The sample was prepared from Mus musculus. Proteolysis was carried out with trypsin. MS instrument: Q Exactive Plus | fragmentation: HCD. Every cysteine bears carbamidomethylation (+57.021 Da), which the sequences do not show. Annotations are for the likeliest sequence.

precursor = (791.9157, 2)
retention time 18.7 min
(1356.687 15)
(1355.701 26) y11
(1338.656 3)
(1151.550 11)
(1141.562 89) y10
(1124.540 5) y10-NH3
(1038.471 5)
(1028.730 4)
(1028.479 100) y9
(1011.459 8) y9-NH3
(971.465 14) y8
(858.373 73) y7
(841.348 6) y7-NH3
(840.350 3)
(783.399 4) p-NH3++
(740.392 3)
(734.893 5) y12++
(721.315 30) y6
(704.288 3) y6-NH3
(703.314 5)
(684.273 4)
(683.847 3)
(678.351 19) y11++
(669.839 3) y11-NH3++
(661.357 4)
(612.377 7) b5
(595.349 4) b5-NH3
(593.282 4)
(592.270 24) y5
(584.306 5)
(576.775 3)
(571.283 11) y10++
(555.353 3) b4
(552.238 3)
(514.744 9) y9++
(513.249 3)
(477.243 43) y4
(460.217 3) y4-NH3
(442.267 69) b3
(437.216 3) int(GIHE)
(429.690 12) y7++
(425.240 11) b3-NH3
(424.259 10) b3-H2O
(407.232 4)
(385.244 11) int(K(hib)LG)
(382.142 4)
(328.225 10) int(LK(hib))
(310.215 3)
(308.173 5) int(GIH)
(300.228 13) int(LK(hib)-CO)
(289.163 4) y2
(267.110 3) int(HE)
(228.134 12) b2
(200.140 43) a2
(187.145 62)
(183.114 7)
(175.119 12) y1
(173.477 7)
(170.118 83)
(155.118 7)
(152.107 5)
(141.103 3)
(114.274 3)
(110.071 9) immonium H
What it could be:
  NLK(hib)LGIHEDSTNR - good
Modifications: hydroxyisobutyrylation on K3
Elemental formula: C66H111N21O24
Intensity explained: 73%
Cleavages seen: 11 of 12
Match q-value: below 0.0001
Organism: Mus musculus
Residues whose order the peaks leave open: S10-T11